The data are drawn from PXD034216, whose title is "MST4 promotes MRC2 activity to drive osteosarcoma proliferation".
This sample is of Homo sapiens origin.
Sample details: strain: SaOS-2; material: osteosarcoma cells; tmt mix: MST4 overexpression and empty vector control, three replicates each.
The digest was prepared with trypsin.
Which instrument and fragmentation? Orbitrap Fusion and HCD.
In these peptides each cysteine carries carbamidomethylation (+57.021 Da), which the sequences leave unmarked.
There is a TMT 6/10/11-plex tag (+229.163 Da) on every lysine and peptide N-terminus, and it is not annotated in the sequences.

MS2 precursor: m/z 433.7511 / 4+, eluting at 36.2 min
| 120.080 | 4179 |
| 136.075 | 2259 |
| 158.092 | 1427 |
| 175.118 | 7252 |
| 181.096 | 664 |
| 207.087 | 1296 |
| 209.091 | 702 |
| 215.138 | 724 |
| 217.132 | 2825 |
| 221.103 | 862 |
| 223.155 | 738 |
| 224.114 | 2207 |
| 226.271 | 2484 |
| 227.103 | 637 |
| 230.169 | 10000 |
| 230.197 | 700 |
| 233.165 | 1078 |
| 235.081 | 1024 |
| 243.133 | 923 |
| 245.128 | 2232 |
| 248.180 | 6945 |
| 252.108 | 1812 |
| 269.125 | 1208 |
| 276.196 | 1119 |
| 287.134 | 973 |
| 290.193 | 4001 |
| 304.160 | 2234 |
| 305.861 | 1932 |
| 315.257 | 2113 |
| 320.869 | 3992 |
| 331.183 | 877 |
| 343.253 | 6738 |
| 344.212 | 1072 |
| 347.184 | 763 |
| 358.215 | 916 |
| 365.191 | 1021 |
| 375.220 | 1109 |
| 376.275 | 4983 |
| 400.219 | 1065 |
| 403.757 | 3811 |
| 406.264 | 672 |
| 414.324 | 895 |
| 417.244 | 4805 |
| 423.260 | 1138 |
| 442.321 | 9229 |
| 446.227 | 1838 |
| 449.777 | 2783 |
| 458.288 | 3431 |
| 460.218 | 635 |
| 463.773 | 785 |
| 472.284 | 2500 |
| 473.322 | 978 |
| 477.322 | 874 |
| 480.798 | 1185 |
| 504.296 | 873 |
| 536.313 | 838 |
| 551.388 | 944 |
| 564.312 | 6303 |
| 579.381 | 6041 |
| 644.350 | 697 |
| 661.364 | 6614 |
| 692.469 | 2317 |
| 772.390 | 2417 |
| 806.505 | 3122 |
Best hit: IVHINHQPFLER - 99%
Error: -1.7 ppm | Matched intensity: 67% | Cleavages seen: 11 of 11 | Source protein: Probable ATP-dependent RNA helicase DDX5 (DDX5, P17844) | Location: 153-164 | Termini: one end was not made by the enzyme
Fragment annotation: y1 175.118, y2 304.160, y3 417.244, y4 564.312, y5 661.364, y5++ 331.183, b1 343.253, b2 442.321, b3 579.381, b3++ 290.193, b4 692.469, b5 806.505, b5++ 403.757, b6++ 472.284, b7++ 536.313, y1-NH3 158.092, y2-NH3 287.134, y3-NH3 400.219, y6-NH3 772.390, b6-NH3++ 463.773, a1 315.257, a2 414.324, a3 551.388, int. LE-CO 215.138, int. PF-CO 217.132, int. NH-CO 224.114, int. LE 243.133, int. PF 245.128, int. NH 252.108, int. HIN 365.191, Imm-F 120.080, cleaved tag 230.169